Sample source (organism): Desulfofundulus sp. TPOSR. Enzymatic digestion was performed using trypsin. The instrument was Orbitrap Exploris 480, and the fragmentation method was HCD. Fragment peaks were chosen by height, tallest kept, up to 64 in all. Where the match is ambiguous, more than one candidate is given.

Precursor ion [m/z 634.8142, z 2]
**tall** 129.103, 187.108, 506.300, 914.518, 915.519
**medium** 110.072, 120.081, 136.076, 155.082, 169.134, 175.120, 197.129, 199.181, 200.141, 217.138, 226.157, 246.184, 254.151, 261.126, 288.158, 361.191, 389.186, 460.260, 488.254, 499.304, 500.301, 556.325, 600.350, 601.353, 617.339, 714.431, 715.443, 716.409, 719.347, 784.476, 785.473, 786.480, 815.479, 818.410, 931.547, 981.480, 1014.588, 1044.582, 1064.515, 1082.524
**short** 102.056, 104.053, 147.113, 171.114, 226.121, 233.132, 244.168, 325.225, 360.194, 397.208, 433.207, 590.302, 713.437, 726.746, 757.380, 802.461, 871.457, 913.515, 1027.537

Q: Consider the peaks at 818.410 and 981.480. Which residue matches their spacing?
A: Observed difference: 163.070. Matching residue: tyrosine (Y). Residue mass: 163.063.

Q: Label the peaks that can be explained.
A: y2 +PA = 187.108; y3 +T = 288.158; b2 +AK = 200.141; b6 = 590.302; b7 +E = 719.347; b8 +V = 818.410; b9 +Y = 981.480; b10 +T = 1082.524; y4-H2O = 433.207; b3-NH3 = 254.151; b10-H2O = 1064.515; imm(E) = 102.056; imm(F) = 120.081; imm(Y) = 136.076

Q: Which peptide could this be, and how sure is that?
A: AKADGFEVYTPA, near certain, 99%

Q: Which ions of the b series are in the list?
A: b2, b6, b7, b8, b9 and b10.